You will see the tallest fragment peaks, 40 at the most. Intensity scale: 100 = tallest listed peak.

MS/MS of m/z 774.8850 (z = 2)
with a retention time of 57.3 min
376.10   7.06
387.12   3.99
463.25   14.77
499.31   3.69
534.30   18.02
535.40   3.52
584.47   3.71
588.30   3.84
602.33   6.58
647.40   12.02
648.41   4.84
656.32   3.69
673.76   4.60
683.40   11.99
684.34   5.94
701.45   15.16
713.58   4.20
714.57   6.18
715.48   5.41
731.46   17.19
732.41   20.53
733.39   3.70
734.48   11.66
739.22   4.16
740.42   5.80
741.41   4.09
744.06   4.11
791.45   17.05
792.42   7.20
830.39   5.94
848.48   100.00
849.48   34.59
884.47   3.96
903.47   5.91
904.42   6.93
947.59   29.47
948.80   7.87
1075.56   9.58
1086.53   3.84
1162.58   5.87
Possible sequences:
1. IASDSQVGGSLASGSGR, 0.99
Elemental formula: C61H105N21O26; Explained intensity: 73%; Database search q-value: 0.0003; Observed mass: 1547.755 Da; Order taken from the database: I1-D4, G14-R17
Assignments:
376.10   7.06 y4
387.12   3.99 ?
463.25   14.77 y5
499.31   3.69 ?
534.30   18.02 y6
535.40   3.52 y6 13C
584.47   3.71 ?
588.30   3.84 ?
602.33   6.58 b6
647.40   12.02 y7
648.41   4.84 y7 13C
656.32   3.69 ?
673.76   4.60 ?
683.40   11.99 b7-H2O
684.34   5.94 ?
701.45   15.16 b7
713.58   4.20 ?
714.57   6.18 ?
715.48   5.41 ?
731.46   17.19 ?
732.41   20.53 ?
733.39   3.70 ?
734.48   11.66 y8
739.22   4.16 ?
740.42   5.80 b8-H2O
741.41   4.09 ?
744.06   4.11 ?
791.45   17.05 y9
792.42   7.20 y9 13C
830.39   5.94 y10-H2O
848.48   100.00 y10
849.48   34.59 y10 13C
884.47   3.96 b10-H2O
903.47   5.91 ?
904.42   6.93 ?
947.59   29.47 y11
948.80   7.87 ?
1075.56   9.58 y12
1086.53   3.84 b12
1162.58   5.87 y13

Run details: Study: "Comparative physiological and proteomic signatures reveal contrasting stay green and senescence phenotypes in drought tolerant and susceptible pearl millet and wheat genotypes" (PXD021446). Species listed for the study: Triticum aestivum and [Pennisetum] glaucum subsp. monodii. The sample: extract: total protein, SDS-PAGE pre-fractionated, in-gel tryptic digest. The peptides result from digestion with trypsin. Setup: LTQ Orbitrap Elite, CID. Fragment tolerance: 0.5 m/z.